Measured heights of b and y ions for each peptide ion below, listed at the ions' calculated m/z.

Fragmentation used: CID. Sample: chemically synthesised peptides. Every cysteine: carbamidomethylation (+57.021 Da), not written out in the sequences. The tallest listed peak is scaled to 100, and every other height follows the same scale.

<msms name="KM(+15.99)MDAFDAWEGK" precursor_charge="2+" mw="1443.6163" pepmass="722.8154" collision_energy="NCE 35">
<peaks>
  <Peak mz="333.177" intensity="15" annotation="y3"/>
  <Peak mz="519.256" intensity="25" annotation="y4"/>
  <Peak mz="522.205" intensity="35" annotation="b4"/>
  <Peak mz="590.293" intensity="100" annotation="y5"/>
  <Peak mz="593.242" intensity="10" annotation="b5"/>
  <Peak mz="649.763" intensity="10" annotation="b11(2+)"/>
  <Peak mz="658.768" intensity="35" annotation="y11(2+)"/>
  <Peak mz="705.320" intensity="50" annotation="y6"/>
  <Peak mz="740.311" intensity="10" annotation="b6"/>
  <Peak mz="852.389" intensity="30" annotation="y7"/>
  <Peak mz="855.338" intensity="70" annotation="b7"/>
  <Peak mz="923.426" intensity="75" annotation="y8"/>
  <Peak mz="926.375" intensity="25" annotation="b8"/>
  <Peak mz="1038.453" intensity="40" annotation="y9"/>
  <Peak mz="1112.454" intensity="25" annotation="b9"/>
  <Peak mz="1169.493" intensity="45" annotation="y10"/>
  <Peak mz="1241.497" intensity="50" annotation="b10"/>
  <Peak mz="1298.518" intensity="15" annotation="b11"/>
  <Peak mz="1316.529" intensity="80" annotation="y11"/>
</peaks>
</msms>

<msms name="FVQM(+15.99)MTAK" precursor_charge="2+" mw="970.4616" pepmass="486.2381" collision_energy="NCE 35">
<peaks>
  <Peak mz="147.113" intensity="2" annotation="y1"/>
  <Peak mz="218.150" intensity="4" annotation="y2"/>
  <Peak mz="247.144" intensity="27" annotation="b2"/>
  <Peak mz="319.198" intensity="6" annotation="y3"/>
  <Peak mz="363.170" intensity="21" annotation="y6(2+)"/>
  <Peak mz="375.203" intensity="7" annotation="b3"/>
  <Peak mz="450.238" intensity="6" annotation="y4"/>
  <Peak mz="522.238" intensity="2" annotation="b4"/>
  <Peak mz="597.273" intensity="18" annotation="y5"/>
  <Peak mz="653.279" intensity="2" annotation="b5"/>
  <Peak mz="725.332" intensity="100" annotation="y6"/>
  <Peak mz="754.326" intensity="3" annotation="b6"/>
  <Peak mz="824.400" intensity="5" annotation="y7"/>
  <Peak mz="825.363" intensity="8" annotation="b7"/>
</peaks>
</msms>

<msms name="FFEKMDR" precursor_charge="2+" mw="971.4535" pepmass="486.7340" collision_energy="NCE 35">
<peaks>
  <Peak mz="175.119" intensity="17" annotation="y1"/>
  <Peak mz="275.144" intensity="1" annotation="y4(2+)"/>
  <Peak mz="276.644" intensity="3" annotation="b4(2+)"/>
  <Peak mz="290.146" intensity="5" annotation="y2"/>
  <Peak mz="295.144" intensity="27" annotation="b2"/>
  <Peak mz="339.666" intensity="4" annotation="y5(2+)"/>
  <Peak mz="342.165" intensity="1" annotation="b5(2+)"/>
  <Peak mz="413.200" intensity="28" annotation="y6(2+)"/>
  <Peak mz="421.186" intensity="34" annotation="y3"/>
  <Peak mz="424.187" intensity="10" annotation="b3"/>
  <Peak mz="549.281" intensity="47" annotation="y4"/>
  <Peak mz="552.282" intensity="1" annotation="b4"/>
  <Peak mz="678.324" intensity="100" annotation="y5"/>
  <Peak mz="683.322" intensity="3" annotation="b5"/>
  <Peak mz="798.349" intensity="20" annotation="b6"/>
  <Peak mz="825.392" intensity="7" annotation="y6"/>
</peaks>
</msms>

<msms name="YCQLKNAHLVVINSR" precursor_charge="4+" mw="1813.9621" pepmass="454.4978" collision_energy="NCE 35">
<peaks>
  <Peak mz="245.143" intensity="4" annotation="y4(2+)"/>
  <Peak mz="262.151" intensity="4" annotation="y2"/>
  <Peak mz="294.677" intensity="4" annotation="y5(2+)"/>
  <Peak mz="324.101" intensity="4" annotation="b2"/>
  <Peak mz="339.164" intensity="6" annotation="b8(3+)"/>
  <Peak mz="344.211" intensity="3" annotation="y6(2+)"/>
  <Peak mz="374.884" intensity="3" annotation="y10(3+)"/>
  <Peak mz="376.194" intensity="39" annotation="y3"/>
  <Peak mz="376.859" intensity="39" annotation="b9(3+)"/>
  <Peak mz="400.753" intensity="36" annotation="y7(2+)"/>
  <Peak mz="404.195" intensity="1" annotation="b6(2+)"/>
  <Peak mz="409.882" intensity="49" annotation="b10(3+)"/>
  <Peak mz="417.582" intensity="3" annotation="y11(3+)"/>
  <Peak mz="439.713" intensity="7" annotation="b7(2+)"/>
  <Peak mz="442.904" intensity="25" annotation="b11(3+)"/>
  <Peak mz="489.278" intensity="28" annotation="y4"/>
  <Peak mz="497.963" intensity="7" annotation="y13(3+)"/>
  <Peak mz="508.243" intensity="35" annotation="b8(2+)"/>
  <Peak mz="518.613" intensity="6" annotation="b13(3+)"/>
  <Peak mz="547.624" intensity="3" annotation="b14(3+)"/>
  <Peak mz="551.307" intensity="48" annotation="y14(3+)"/>
  <Peak mz="561.823" intensity="6" annotation="y10(2+)"/>
  <Peak mz="565.244" intensity="42" annotation="b4"/>
  <Peak mz="588.346" intensity="100" annotation="y5"/>
  <Peak mz="614.319" intensity="39" annotation="b10(2+)"/>
  <Peak mz="663.853" intensity="77" annotation="b11(2+)"/>
  <Peak mz="687.415" intensity="9" annotation="y6"/>
  <Peak mz="720.395" intensity="6" annotation="b12(2+)"/>
</peaks>
</msms>

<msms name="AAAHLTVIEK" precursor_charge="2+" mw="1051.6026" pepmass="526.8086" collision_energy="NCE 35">
<peaks>
  <Peak mz="214.119" intensity="2" annotation="b3"/>
  <Peak mz="276.155" intensity="9" annotation="y2"/>
  <Peak mz="351.178" intensity="16" annotation="b4"/>
  <Peak mz="389.239" intensity="10" annotation="y3"/>
  <Peak mz="420.253" intensity="100" annotation="y7(2+)"/>
  <Peak mz="455.771" intensity="89" annotation="y8(2+)"/>
  <Peak mz="464.262" intensity="24" annotation="b5"/>
  <Peak mz="488.308" intensity="8" annotation="y4"/>
  <Peak mz="491.290" intensity="26" annotation="y9(2+)"/>
  <Peak mz="565.309" intensity="7" annotation="b6"/>
  <Peak mz="589.356" intensity="45" annotation="y5"/>
  <Peak mz="664.378" intensity="15" annotation="b7"/>
  <Peak mz="702.440" intensity="67" annotation="y6"/>
  <Peak mz="777.462" intensity="22" annotation="b8"/>
  <Peak mz="839.499" intensity="21" annotation="y7"/>
  <Peak mz="906.504" intensity="23" annotation="b9"/>
  <Peak mz="910.536" intensity="12" annotation="y8"/>
</peaks>
</msms>

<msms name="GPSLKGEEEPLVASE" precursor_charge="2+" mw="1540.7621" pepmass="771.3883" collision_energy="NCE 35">
<peaks>
  <Peak mz="235.092" intensity="6" annotation="y2"/>
  <Peak mz="306.130" intensity="12" annotation="y3"/>
  <Peak mz="355.198" intensity="7" annotation="b4"/>
  <Peak mz="405.198" intensity="6" annotation="y4"/>
  <Peak mz="483.293" intensity="9" annotation="b5"/>
  <Peak mz="512.751" intensity="9" annotation="b10(2+)"/>
  <Peak mz="518.282" intensity="2" annotation="y5"/>
  <Peak mz="540.314" intensity="3" annotation="b6"/>
  <Peak mz="569.293" intensity="31" annotation="b11(2+)"/>
  <Peak mz="594.293" intensity="1" annotation="y11(2+)"/>
  <Peak mz="615.335" intensity="58" annotation="y6"/>
  <Peak mz="618.827" intensity="73" annotation="b12(2+)"/>
  <Peak mz="654.346" intensity="100" annotation="b13(2+)"/>
  <Peak mz="669.357" intensity="11" annotation="b7"/>
  <Peak mz="697.862" intensity="55" annotation="b14(2+)"/>
  <Peak mz="742.878" intensity="1" annotation="y14(2+)"/>
  <Peak mz="744.377" intensity="15" annotation="y7"/>
  <Peak mz="798.399" intensity="19" annotation="b8"/>
  <Peak mz="873.420" intensity="5" annotation="y8"/>
  <Peak mz="927.442" intensity="72" annotation="b9"/>
  <Peak mz="1002.463" intensity="1" annotation="y9"/>
  <Peak mz="1024.495" intensity="3" annotation="b10"/>
  <Peak mz="1059.484" intensity="9" annotation="y10"/>
  <Peak mz="1137.579" intensity="32" annotation="b11"/>
  <Peak mz="1187.579" intensity="3" annotation="y11"/>
  <Peak mz="1236.647" intensity="74" annotation="b12"/>
  <Peak mz="1307.684" intensity="18" annotation="b13"/>
</peaks>
</msms>

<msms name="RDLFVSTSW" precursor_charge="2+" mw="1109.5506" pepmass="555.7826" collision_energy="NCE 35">
<peaks>
  <Peak mz="205.097" intensity="41" annotation="y1"/>
  <Peak mz="292.129" intensity="35" annotation="y2"/>
  <Peak mz="385.219" intensity="3" annotation="b3"/>
  <Peak mz="393.177" intensity="8" annotation="y3"/>
  <Peak mz="453.738" intensity="6" annotation="b8(2+)"/>
  <Peak mz="480.209" intensity="78" annotation="y4"/>
  <Peak mz="532.288" intensity="17" annotation="b4"/>
  <Peak mz="579.277" intensity="10" annotation="y5"/>
  <Peak mz="631.356" intensity="100" annotation="b5"/>
  <Peak mz="718.388" intensity="15" annotation="b6"/>
  <Peak mz="726.346" intensity="3" annotation="y6"/>
  <Peak mz="819.436" intensity="42" annotation="b7"/>
  <Peak mz="906.468" intensity="93" annotation="b8"/>
</peaks>
</msms>

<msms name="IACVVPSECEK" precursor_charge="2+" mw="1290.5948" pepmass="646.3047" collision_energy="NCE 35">
<peaks>
  <Peak mz="345.159" intensity="12" annotation="b3"/>
  <Peak mz="436.186" intensity="2" annotation="y3"/>
  <Peak mz="444.228" intensity="14" annotation="b4"/>
  <Peak mz="543.296" intensity="49" annotation="b5"/>
  <Peak mz="554.244" intensity="38" annotation="y9(2+)"/>
  <Peak mz="589.763" intensity="3" annotation="y10(2+)"/>
  <Peak mz="652.261" intensity="1" annotation="y5"/>
  <Peak mz="749.313" intensity="100" annotation="y6"/>
  <Peak mz="848.382" intensity="41" annotation="y7"/>
  <Peak mz="947.450" intensity="16" annotation="y8"/>
  <Peak mz="1107.481" intensity="4" annotation="y9"/>
</peaks>
</msms>

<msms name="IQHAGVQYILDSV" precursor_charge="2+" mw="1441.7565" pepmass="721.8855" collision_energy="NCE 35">
<peaks>
  <Peak mz="320.145" intensity="2" annotation="y3"/>
  <Peak mz="379.209" intensity="1" annotation="b3"/>
  <Peak mz="433.229" intensity="5" annotation="y4"/>
  <Peak mz="449.233" intensity="2" annotation="b8(2+)"/>
  <Peak mz="450.246" intensity="3" annotation="b4"/>
  <Peak mz="505.775" intensity="10" annotation="b9(2+)"/>
  <Peak mz="507.267" intensity="2" annotation="b5"/>
  <Peak mz="546.313" intensity="6" annotation="y5"/>
  <Peak mz="562.317" intensity="8" annotation="b10(2+)"/>
  <Peak mz="601.314" intensity="4" annotation="y11(2+)"/>
  <Peak mz="606.336" intensity="42" annotation="b6"/>
  <Peak mz="619.830" intensity="36" annotation="b11(2+)"/>
  <Peak mz="663.346" intensity="100" annotation="b12(2+)"/>
  <Peak mz="665.344" intensity="9" annotation="y12(2+)"/>
  <Peak mz="709.377" intensity="6" annotation="y6"/>
  <Peak mz="734.394" intensity="7" annotation="b7"/>
  <Peak mz="837.435" intensity="3" annotation="y7"/>
  <Peak mz="897.458" intensity="11" annotation="b8"/>
  <Peak mz="993.525" intensity="1" annotation="y9"/>
  <Peak mz="1010.542" intensity="34" annotation="b9"/>
  <Peak mz="1064.562" intensity="3" annotation="y10"/>
  <Peak mz="1123.626" intensity="20" annotation="b10"/>
  <Peak mz="1238.653" intensity="8" annotation="b11"/>
</peaks>
</msms>

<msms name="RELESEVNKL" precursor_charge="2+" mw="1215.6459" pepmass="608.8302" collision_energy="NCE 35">
<peaks>
  <Peak mz="260.197" intensity="12" annotation="y2"/>
  <Peak mz="286.151" intensity="2" annotation="b2"/>
  <Peak mz="301.679" intensity="1" annotation="y5(2+)"/>
  <Peak mz="372.680" intensity="2" annotation="b6(2+)"/>
  <Peak mz="374.240" intensity="9" annotation="y3"/>
  <Peak mz="399.235" intensity="7" annotation="b3"/>
  <Peak mz="409.716" intensity="1" annotation="y7(2+)"/>
  <Peak mz="422.214" intensity="5" annotation="b7(2+)"/>
  <Peak mz="466.258" intensity="1" annotation="y8(2+)"/>
  <Peak mz="473.308" intensity="12" annotation="y4"/>
  <Peak mz="479.235" intensity="9" annotation="b8(2+)"/>
  <Peak mz="528.278" intensity="32" annotation="b4"/>
  <Peak mz="530.780" intensity="5" annotation="y9(2+)"/>
  <Peak mz="543.283" intensity="58" annotation="b9(2+)"/>
  <Peak mz="602.351" intensity="3" annotation="y5"/>
  <Peak mz="615.310" intensity="5" annotation="b5"/>
  <Peak mz="689.383" intensity="10" annotation="y6"/>
  <Peak mz="744.352" intensity="58" annotation="b6"/>
  <Peak mz="818.425" intensity="1" annotation="y7"/>
  <Peak mz="843.421" intensity="100" annotation="b7"/>
  <Peak mz="931.509" intensity="2" annotation="y8"/>
  <Peak mz="957.464" intensity="82" annotation="b8"/>
  <Peak mz="1060.552" intensity="2" annotation="y9"/>
  <Peak mz="1085.559" intensity="8" annotation="b9"/>
</peaks>
</msms>

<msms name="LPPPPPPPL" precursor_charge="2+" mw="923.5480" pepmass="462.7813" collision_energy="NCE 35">
<peaks>
  <Peak mz="132.102" intensity="16" annotation="y1"/>
  <Peak mz="211.144" intensity="16" annotation="b2"/>
  <Peak mz="229.155" intensity="98" annotation="y2"/>
  <Peak mz="308.197" intensity="9" annotation="b3"/>
  <Peak mz="326.207" intensity="44" annotation="y3"/>
  <Peak mz="405.250" intensity="63" annotation="b4"/>
  <Peak mz="423.260" intensity="81" annotation="y4"/>
  <Peak mz="502.302" intensity="56" annotation="b5"/>
  <Peak mz="520.313" intensity="30" annotation="y5"/>
  <Peak mz="599.355" intensity="49" annotation="b6"/>
  <Peak mz="617.366" intensity="7" annotation="y6"/>
  <Peak mz="696.408" intensity="100" annotation="b7"/>
  <Peak mz="714.419" intensity="49" annotation="y7"/>
  <Peak mz="793.461" intensity="100" annotation="b8"/>
  <Peak mz="811.471" intensity="12" annotation="y8"/>
</peaks>
</msms>

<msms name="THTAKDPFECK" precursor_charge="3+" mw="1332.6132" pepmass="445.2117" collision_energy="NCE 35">
<peaks>
  <Peak mz="239.114" intensity="22" annotation="b2"/>
  <Peak mz="307.143" intensity="6" annotation="y2"/>
  <Peak mz="327.664" intensity="24" annotation="b6(2+)"/>
  <Peak mz="340.162" intensity="56" annotation="b3"/>
  <Peak mz="398.171" intensity="10" annotation="y6(2+)"/>
  <Peak mz="411.199" intensity="20" annotation="b4"/>
  <Peak mz="436.186" intensity="40" annotation="y3"/>
  <Peak mz="462.218" intensity="4" annotation="y7(2+)"/>
  <Peak mz="497.737" intensity="8" annotation="y8(2+)"/>
  <Peak mz="514.246" intensity="4" annotation="b9(2+)"/>
  <Peak mz="539.294" intensity="10" annotation="b5"/>
  <Peak mz="548.261" intensity="100" annotation="y9(2+)"/>
  <Peak mz="583.254" intensity="6" annotation="y4"/>
  <Peak mz="594.261" intensity="8" annotation="b10(2+)"/>
  <Peak mz="616.790" intensity="2" annotation="y10(2+)"/>
  <Peak mz="654.321" intensity="8" annotation="b6"/>
  <Peak mz="680.307" intensity="24" annotation="y5"/>
  <Peak mz="795.334" intensity="2" annotation="y6"/>
</peaks>
</msms>

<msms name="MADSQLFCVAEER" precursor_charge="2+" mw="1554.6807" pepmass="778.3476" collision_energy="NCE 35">
<peaks>
  <Peak mz="304.162" intensity="12" annotation="y2"/>
  <Peak mz="318.112" intensity="5" annotation="b3"/>
  <Peak mz="405.144" intensity="4" annotation="b4"/>
  <Peak mz="433.204" intensity="23" annotation="y3"/>
  <Peak mz="504.241" intensity="41" annotation="y4"/>
  <Peak mz="533.202" intensity="12" annotation="b5"/>
  <Peak mz="576.279" intensity="1" annotation="y9(2+)"/>
  <Peak mz="603.310" intensity="18" annotation="y5"/>
  <Peak mz="619.795" intensity="2" annotation="y10(2+)"/>
  <Peak mz="646.286" intensity="26" annotation="b6"/>
  <Peak mz="677.309" intensity="4" annotation="y11(2+)"/>
  <Peak mz="712.827" intensity="2" annotation="y12(2+)"/>
  <Peak mz="763.340" intensity="62" annotation="y6"/>
  <Peak mz="793.355" intensity="12" annotation="b7"/>
  <Peak mz="910.409" intensity="100" annotation="y7"/>
  <Peak mz="953.386" intensity="8" annotation="b8"/>
  <Peak mz="1023.493" intensity="54" annotation="y8"/>
  <Peak mz="1052.454" intensity="19" annotation="b9"/>
  <Peak mz="1123.491" intensity="18" annotation="b10"/>
  <Peak mz="1151.551" intensity="12" annotation="y9"/>
  <Peak mz="1238.583" intensity="9" annotation="y10"/>
  <Peak mz="1252.534" intensity="9" annotation="b11"/>
  <Peak mz="1353.610" intensity="7" annotation="y11"/>
  <Peak mz="1381.576" intensity="5" annotation="b12"/>
</peaks>
</msms>